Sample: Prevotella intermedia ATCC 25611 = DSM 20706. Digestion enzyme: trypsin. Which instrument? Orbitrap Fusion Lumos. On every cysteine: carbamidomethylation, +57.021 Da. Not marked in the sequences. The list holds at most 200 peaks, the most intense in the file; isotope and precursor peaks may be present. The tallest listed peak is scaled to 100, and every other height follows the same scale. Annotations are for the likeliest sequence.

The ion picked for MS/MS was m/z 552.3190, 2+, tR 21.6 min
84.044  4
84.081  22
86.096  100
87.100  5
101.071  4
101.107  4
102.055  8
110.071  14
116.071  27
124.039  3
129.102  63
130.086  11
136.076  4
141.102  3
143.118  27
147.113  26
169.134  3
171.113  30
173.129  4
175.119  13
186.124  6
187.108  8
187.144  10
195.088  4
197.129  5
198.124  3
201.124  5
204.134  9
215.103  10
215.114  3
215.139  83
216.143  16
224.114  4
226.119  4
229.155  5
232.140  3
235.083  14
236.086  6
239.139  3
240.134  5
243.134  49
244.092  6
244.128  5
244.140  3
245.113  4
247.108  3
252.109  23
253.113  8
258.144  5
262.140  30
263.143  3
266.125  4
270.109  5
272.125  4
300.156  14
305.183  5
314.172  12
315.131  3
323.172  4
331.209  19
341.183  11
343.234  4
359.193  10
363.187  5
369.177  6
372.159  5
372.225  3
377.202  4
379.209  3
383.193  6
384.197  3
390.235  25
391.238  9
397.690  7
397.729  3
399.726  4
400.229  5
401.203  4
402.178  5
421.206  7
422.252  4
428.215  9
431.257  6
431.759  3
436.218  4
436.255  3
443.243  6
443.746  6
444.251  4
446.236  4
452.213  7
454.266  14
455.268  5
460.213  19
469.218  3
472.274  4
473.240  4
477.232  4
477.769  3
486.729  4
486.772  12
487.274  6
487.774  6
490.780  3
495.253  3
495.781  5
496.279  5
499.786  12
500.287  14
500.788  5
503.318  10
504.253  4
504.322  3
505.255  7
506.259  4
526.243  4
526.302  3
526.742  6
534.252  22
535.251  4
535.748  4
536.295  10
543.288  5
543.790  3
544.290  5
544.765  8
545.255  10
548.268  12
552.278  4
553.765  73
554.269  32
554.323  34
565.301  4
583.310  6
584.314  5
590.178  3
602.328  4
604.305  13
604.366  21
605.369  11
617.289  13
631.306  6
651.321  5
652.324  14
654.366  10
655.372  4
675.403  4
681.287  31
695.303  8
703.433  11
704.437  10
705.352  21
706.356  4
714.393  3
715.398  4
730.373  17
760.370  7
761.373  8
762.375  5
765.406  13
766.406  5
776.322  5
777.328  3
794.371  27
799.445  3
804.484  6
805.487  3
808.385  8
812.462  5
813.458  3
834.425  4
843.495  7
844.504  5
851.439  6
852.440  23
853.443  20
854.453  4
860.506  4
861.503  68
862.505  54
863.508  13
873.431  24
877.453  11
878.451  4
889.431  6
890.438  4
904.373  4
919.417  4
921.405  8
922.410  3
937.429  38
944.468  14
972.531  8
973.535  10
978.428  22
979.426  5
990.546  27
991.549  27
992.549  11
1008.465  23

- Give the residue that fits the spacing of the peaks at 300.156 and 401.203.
  The step is 101.047; threonine (T) has residue mass 101.048 and matches it.

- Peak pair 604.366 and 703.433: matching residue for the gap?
  The residue matching the gap of 99.067 is valine (V), residue mass 99.068.

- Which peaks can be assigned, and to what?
  E-H2O immonium at 84.04, K-NH3 immonium at 84.08, L/I immonium at 86.10, L/I immonium 13C at 87.10, K immonium at 101.11, E immonium at 102.06, y1-H2O at 129.10, y1-NH3 at 130.09, y1 at 147.11, a2 at 215.14, a2 13C at 216.14, internal GTV-H2O at 240.13, b2 at 243.13, y2-H2O at 244.13, b2 13C at 244.14, y2-NH3 at 245.11, internal GTV at 258.14, y2 at 262.14, y2 13C at 263.14, b3 at 300.16, internal TIK at 343.23, internal GTVT at 359.19, y3-H2O at 372.23, b4-H2O at 383.19, b4-H2O 13C at 384.20, y3 at 390.24, y3 13C at 391.24, b4 at 401.20, y8-H2O²⁺ at 422.25, y8²⁺ at 431.26, y8²⁺ 13C at 431.76, y9-H2O²⁺ at 486.77, y9-H2O²⁺ 13C at 487.27, y9-H2O²⁺ 13C2 at 487.77, y9²⁺ at 495.78, y9²⁺ 13C at 496.28, y4 at 503.32, y4 13C at 504.32, b6-H2O at 583.31, y5 at 604.37, y5 13C at 605.37, y6 at 703.43, y6 13C at 704.44, y7 at 804.48, y7 13C at 805.49, y8-H2O at 843.50, y8-H2O 13C at 844.50, y8 at 861.50, y8 13C at 862.51, y8 13C2 at 863.51, y9-H2O at 972.53, y9 at 990.55, y9 13C at 991.55, y9 13C2 at 992.55

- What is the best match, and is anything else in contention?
  1. IEGTVTIKN(+0.98)K, confident

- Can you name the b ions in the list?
  b2, b3 and b4.

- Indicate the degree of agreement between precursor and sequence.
  Theory gives m/z 552.3190; the error is then +0.1 ppm.